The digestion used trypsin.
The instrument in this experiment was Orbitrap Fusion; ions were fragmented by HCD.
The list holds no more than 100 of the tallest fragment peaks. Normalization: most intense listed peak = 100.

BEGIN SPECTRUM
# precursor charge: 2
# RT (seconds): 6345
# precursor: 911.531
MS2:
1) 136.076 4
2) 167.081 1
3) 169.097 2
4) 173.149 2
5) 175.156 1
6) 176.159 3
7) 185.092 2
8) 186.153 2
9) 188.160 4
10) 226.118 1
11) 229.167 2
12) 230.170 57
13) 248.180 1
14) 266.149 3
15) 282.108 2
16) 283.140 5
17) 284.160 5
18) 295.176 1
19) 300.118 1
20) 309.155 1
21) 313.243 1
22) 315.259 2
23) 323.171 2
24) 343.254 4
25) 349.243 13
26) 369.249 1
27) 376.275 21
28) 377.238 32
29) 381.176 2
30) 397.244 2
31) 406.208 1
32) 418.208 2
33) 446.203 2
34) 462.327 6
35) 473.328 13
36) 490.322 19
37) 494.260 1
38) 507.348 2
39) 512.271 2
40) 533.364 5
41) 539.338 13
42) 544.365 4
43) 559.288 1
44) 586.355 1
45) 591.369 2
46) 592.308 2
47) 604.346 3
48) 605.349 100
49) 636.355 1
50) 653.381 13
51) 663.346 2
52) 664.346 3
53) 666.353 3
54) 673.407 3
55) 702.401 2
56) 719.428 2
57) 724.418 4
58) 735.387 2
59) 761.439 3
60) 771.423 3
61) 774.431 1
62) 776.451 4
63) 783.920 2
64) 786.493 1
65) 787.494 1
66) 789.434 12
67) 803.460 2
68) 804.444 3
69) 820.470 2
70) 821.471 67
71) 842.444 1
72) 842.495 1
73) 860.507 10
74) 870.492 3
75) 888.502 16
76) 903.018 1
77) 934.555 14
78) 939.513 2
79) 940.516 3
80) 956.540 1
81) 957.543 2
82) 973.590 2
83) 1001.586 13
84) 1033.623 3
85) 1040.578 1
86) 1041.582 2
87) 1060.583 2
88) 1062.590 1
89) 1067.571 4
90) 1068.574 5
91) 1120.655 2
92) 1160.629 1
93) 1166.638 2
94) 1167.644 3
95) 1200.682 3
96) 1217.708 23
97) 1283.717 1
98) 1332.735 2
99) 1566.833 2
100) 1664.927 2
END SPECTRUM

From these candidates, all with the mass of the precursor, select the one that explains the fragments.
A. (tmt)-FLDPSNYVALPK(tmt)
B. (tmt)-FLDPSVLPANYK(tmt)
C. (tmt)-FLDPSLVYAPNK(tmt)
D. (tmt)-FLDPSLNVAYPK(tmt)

B ((tmt)-FLDPSVLPANYK(tmt)). Matches (b and y ions) = 11 for A, 18 for B, 12 for C and 11 for D.

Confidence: very strong
Assignments:
- b3, 605.349
- y5, 821.471
- intact tag, 230.170
- b1, 377.238
- y9, 1217.708
- y1, 376.275
- b2, 490.322
- b6, 888.502
- y6, 934.555
- y2, 539.338
- y3, 653.381
- b7, 1001.586
- a1, 349.243
- b5, 789.434
- a6, 860.507
- a2, 462.327
- internal-PSV, 284.160
- internal-PAN, 283.140
- Imm-Y, 136.076
- y4, 724.418
- y7, 1033.623
- a5, 761.439
- internal-PSV-H2O, 266.149
- y9-NH3, 1200.682
- b5-H2O, 771.423
- y5-NH3, 804.444
- b6-H2O, 870.492
- a7, 973.590
- y8, 1120.655
- internal-PANY, 446.203
- internal-PSVL, 397.244
- y10, 1332.735
- internal-PS, 185.092
- internal-PA, 169.097
- internal-DPS-H2O, 282.108
- b4, 702.401
- y3-NH3, 636.355
- b10, 1283.717
- parent-NH3²⁺, 903.018
- internal-PS-H2O, 167.081
- internal-DPS, 300.118